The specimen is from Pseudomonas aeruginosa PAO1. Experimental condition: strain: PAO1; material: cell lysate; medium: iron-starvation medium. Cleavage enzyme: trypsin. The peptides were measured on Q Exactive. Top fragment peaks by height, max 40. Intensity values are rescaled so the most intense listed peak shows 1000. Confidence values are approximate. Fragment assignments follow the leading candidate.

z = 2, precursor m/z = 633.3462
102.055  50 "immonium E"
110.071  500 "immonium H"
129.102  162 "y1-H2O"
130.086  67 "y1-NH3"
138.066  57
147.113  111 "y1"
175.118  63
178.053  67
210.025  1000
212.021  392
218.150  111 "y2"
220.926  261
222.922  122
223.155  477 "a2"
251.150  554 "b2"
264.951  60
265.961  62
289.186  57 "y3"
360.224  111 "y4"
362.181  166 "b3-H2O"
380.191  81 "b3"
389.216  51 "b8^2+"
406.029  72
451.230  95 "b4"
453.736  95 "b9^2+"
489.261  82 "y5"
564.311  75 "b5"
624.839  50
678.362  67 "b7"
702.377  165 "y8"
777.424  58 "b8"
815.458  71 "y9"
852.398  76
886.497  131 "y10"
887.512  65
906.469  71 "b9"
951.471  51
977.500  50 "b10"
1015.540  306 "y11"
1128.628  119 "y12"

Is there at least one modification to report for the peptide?
Modifications to report: none.

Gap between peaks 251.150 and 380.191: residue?
Here the gap is 129.041, a match for glutamate (E) with its residue mass of 129.043.

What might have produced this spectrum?
HLEALGGVEAAAK
Certainty: 99%
Competing matches: nothing close

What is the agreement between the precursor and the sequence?
We calculate m/z 633.3461, so the error is +0.2 ppm.